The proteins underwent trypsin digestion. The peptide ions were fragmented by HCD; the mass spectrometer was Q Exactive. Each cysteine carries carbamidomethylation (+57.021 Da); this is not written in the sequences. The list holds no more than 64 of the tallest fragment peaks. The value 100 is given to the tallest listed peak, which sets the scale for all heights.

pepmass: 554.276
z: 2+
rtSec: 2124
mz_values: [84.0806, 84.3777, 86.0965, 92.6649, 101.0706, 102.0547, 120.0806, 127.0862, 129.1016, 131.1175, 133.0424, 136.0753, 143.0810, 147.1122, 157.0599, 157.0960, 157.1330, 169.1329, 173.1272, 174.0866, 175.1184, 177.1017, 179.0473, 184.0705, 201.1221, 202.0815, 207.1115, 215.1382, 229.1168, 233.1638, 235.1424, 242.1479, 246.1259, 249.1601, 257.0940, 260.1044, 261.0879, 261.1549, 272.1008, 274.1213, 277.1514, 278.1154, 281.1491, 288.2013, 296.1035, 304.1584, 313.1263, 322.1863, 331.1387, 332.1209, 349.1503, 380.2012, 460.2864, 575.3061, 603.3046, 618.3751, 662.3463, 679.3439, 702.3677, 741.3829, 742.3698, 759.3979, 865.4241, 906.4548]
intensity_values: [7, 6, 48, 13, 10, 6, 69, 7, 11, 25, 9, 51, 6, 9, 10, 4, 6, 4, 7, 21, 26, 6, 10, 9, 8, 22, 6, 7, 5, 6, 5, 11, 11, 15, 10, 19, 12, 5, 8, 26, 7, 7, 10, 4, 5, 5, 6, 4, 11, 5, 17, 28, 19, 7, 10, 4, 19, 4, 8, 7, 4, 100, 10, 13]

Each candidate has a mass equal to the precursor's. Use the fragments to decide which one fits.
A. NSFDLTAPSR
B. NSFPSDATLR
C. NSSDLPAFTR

Candidate B, NSFPSDATLR.

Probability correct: 0.99
Assigned peaks: 175.1184 y_1; 288.2013 y_2; 460.2864 y_4; 575.3061 y_5; 662.3463 y_6; 759.3979 y_7; 380.2012 y_7²⁺; 906.4548 y_8; 202.0815 b_2; 349.1503 b_3; 741.3829 y_7-H2O; 742.3698 y_7-NH3; 184.0705 b_2-H2O; 331.1387 b_3-H2O; 332.1209 b_3-NH3; 174.0866 a_2; 215.1382 internal-TL; 86.0965 Imm-L/I; 120.0806 Imm-F